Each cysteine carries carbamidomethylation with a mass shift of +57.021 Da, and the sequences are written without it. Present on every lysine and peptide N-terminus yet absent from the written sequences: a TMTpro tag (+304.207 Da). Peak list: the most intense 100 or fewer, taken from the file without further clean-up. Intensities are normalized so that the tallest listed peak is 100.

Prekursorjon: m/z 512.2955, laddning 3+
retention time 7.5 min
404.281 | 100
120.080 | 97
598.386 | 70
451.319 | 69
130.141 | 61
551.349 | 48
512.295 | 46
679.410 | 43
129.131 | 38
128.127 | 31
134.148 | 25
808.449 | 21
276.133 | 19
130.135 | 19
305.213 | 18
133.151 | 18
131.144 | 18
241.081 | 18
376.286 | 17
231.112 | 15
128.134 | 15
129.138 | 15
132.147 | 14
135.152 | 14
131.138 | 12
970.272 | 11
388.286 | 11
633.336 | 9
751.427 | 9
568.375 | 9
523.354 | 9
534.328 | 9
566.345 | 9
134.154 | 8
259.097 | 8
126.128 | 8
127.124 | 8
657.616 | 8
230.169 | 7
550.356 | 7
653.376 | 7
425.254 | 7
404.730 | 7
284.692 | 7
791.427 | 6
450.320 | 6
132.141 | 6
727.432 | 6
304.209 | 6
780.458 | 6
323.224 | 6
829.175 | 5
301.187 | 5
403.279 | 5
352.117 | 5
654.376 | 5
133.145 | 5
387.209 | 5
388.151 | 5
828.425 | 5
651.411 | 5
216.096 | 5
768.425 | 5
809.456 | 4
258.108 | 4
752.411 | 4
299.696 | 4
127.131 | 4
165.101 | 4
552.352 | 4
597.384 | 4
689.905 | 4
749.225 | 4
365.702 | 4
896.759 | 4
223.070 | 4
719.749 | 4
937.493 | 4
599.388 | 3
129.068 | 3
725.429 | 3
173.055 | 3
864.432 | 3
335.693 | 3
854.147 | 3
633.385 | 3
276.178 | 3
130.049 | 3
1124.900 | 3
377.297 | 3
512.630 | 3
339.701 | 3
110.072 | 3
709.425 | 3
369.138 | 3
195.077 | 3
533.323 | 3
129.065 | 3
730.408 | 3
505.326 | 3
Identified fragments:
y(1) 451.319
y(2) 598.386
y(2)²⁺ 299.696
y(3) 727.432
b(1) 404.281
b(2) 551.349
b(3) 679.410
b(4) 808.449
b(5) 937.493
y(3)-H2O 709.425
b(4)-NH3 791.427
a(1) 376.286
a(2) 523.354
a(3) 651.411
a(4) 780.458
parent³⁺ 512.295
internal QE 258.108
internal FQ 276.133
immonium F 120.080
tag ion 305.213
reporter ion 126.128
reporter ion 127.124
reporter ion 127.131
reporter ion 128.127
reporter ion 128.134
reporter ion 129.131
reporter ion 129.138
reporter ion 130.135
reporter ion 130.141
reporter ion 131.138
reporter ion 131.144
reporter ion 132.141
reporter ion 132.147
reporter ion 133.145
reporter ion 133.151
reporter ion 134.148
reporter ion 134.154
reporter ion 135.152
parent³⁺ M+1 512.630
b(2) M+1 552.352
y(2) M+1 599.388
b(4) M+1 809.456
Ranked matches:
#1 VFQEEFK (0.99)
Chemical formula: C60[13C]14H113N11[15N]4O19
Monoisotopic mass: 1533.8688 Da
Mass error: -2.7 ppm
Matched intensity: 74%
Bond coverage: 6 of 6
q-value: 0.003
Protein match: Tetraspanin-8 (TSPAN8, P19075)
Taxon: Homo sapiens
Residues whose order the peaks leave open: none

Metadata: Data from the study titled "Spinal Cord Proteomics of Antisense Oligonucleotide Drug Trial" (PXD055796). The sample material stems from Homo sapiens. Sample conditions: run type: fraction series; material: spinal cord tissue; extract: high-pH reversed-phase peptide fraction; fraction: 86. Protein cleavage by trypsin. How were the spectra acquired? On Orbitrap Astral, using HCD.